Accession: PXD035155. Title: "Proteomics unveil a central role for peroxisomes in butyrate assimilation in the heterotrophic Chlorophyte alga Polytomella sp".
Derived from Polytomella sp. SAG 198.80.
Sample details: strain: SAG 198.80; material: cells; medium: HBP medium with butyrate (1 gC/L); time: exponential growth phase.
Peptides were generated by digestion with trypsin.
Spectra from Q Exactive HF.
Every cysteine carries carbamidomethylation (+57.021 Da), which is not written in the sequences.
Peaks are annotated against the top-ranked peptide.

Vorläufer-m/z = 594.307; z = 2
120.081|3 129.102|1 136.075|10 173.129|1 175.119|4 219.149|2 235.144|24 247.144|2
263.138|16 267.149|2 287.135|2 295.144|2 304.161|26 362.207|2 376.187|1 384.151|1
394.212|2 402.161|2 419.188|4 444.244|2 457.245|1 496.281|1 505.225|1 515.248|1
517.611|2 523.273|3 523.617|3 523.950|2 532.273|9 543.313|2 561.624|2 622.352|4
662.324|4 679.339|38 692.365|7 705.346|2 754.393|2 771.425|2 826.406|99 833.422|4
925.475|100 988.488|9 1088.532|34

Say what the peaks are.
- 175.119: y1 +R
- 304.161: y2 +E
- 419.188: y3 +D
- 925.475: y7
- 1088.532: y8 +Y
- 263.138: b2 +VY
- 287.135: y2-17
- 402.161: y3-17
- 235.144: a2
- 219.149: int. FV-28
- 247.144: int. FV
- 267.149: int. FF-28
- 295.144: int. FF
- 394.212: int. FFV
- 120.081: imm F
- 136.075: imm Y

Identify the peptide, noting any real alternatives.
VYIFFVDER (0.98)

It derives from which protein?
Probable 6-phosphogluconolactonase (PPAR00522_LOCUS6263, A0A7S0URK9, Polytomella parva), residues 80 to 88.

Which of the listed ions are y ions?
y1, y2, y3, y7 and y8.